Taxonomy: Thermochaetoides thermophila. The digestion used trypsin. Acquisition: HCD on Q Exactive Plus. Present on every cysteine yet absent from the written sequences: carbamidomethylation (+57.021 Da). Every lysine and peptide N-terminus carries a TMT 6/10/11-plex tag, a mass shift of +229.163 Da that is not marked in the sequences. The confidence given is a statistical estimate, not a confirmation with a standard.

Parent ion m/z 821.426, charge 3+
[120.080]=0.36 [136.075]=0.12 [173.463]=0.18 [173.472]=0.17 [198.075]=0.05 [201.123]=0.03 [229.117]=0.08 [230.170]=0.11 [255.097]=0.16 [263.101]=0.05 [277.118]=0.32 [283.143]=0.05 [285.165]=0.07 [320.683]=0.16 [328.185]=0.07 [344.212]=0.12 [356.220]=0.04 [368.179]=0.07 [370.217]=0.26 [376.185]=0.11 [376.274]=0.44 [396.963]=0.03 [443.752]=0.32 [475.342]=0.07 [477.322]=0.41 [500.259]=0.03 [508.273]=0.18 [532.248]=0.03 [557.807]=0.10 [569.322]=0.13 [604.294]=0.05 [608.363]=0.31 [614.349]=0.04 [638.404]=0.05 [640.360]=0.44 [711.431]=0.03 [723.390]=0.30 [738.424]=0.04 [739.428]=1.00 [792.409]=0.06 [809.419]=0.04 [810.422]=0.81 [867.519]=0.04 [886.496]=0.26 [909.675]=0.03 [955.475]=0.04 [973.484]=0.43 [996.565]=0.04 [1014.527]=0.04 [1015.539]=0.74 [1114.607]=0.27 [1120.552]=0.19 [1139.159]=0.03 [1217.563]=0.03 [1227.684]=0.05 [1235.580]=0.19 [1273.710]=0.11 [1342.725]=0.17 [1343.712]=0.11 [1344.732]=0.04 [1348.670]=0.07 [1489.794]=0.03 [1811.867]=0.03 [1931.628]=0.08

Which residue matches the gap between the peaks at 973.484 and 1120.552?
The difference is 147.068, which corresponds to phenylalanine (F), residue mass 147.068.

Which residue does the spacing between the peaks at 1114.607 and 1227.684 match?
The gap amounts to 113.077; the matching residue is leucine or isoleucine (L/I) at residue mass 113.084.

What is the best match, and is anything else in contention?
NPQAVFEVLDFYSDMTK
Match probability: 0.99

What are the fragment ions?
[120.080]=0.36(imm F) [136.075]=0.12(imm Y) [173.463]=0.18(none) [173.472]=0.17(none) [198.075]=0.05(none) [201.123]=0.03(int EV-CO) [229.117]=0.08(int EV) [230.170]=0.11(tag ion) [255.097]=0.16(none) [263.101]=0.05(int DF) [277.118]=0.32(int FE) [283.143]=0.05(none) [285.165]=0.07(none) [320.683]=0.16(none) [328.185]=0.07(int VLD) [344.212]=0.12(b1) [356.220]=0.04(none) [368.179]=0.07(none) [370.217]=0.26(none) [376.185]=0.11(int VFE) [376.274]=0.44(y1) [396.963]=0.03(none) [443.752]=0.32(none) [475.342]=0.07(none) [477.322]=0.41(y2) [500.259]=0.03(none) [508.273]=0.18(none) [532.248]=0.03(none) [557.807]=0.10(none) [569.322]=0.13(b3) [604.294]=0.05(none) [608.363]=0.31(y3) [614.349]=0.04(none) [638.404]=0.05(none) [640.360]=0.44(b4) [711.431]=0.03(a5) [723.390]=0.30(y4) [738.424]=0.04(none) [739.428]=1.00(b5) [792.409]=0.06(y5-H2O) [809.419]=0.04(none) [810.422]=0.81(y5) [867.519]=0.04(none) [886.496]=0.26(b6) [909.675]=0.03(none) [955.475]=0.04(y6-H2O) [973.484]=0.43(y6) [996.565]=0.04(none) [1014.527]=0.04(none) [1015.539]=0.74(b7) [1114.607]=0.27(b8) [1120.552]=0.19(y7) [1139.159]=0.03(none) [1217.563]=0.03(y8-H2O) [1227.684]=0.05(b9) [1235.580]=0.19(y8) [1273.710]=0.11(none) [1342.725]=0.17(b10) [1343.712]=0.11(none) [1344.732]=0.04(none) [1348.670]=0.07(y9) [1489.794]=0.03(b11) [1811.867]=0.03(none) [1931.628]=0.08(none)